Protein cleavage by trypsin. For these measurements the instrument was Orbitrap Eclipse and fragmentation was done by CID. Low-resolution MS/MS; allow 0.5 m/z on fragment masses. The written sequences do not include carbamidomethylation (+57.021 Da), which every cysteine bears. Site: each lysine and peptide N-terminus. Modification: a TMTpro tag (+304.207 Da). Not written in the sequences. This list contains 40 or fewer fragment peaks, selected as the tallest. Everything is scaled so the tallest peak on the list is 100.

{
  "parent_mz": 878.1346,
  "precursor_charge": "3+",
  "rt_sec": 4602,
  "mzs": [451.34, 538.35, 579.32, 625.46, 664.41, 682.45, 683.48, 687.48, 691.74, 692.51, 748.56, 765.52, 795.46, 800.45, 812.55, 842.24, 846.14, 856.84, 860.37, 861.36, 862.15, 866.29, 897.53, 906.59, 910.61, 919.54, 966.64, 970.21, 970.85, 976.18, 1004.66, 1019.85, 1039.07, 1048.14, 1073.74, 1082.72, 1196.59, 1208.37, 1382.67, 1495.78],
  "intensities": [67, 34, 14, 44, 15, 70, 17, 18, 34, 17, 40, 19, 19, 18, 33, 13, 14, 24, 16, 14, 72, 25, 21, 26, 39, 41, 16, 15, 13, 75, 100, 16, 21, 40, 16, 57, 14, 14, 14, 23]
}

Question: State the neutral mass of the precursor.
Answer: It comes to 2631.382 Da, via (m/z − 1.00728) × 3.

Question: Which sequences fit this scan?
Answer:
1. VAGSYGNDQWLQVDLGSSK (prob. 99%)

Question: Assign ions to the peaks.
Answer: y1 = 451.34, y2 = 538.35, y3 = 625.46, y4-H2O = 664.41, y4 = 682.45, y4 M+1 = 683.48, b10++ = 691.74, b11++ = 748.56, y5 = 795.46, b12++ = 812.55, b13++ = 862.15, y13++ = 897.53, y6 = 910.61, b14++ = 919.54, b15++ = 976.18, b16++ = 1004.66, b17-H2O++ = 1039.07, b17++ = 1048.14, b18-H2O++ = 1082.72, b9 = 1196.59, b10 = 1382.67, b11 = 1495.78

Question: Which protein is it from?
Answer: Lactadherin (MFGE8, Q08431), residues 279 to 297.

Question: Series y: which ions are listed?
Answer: y1, y2, y3, y4, y5, y6 and y13.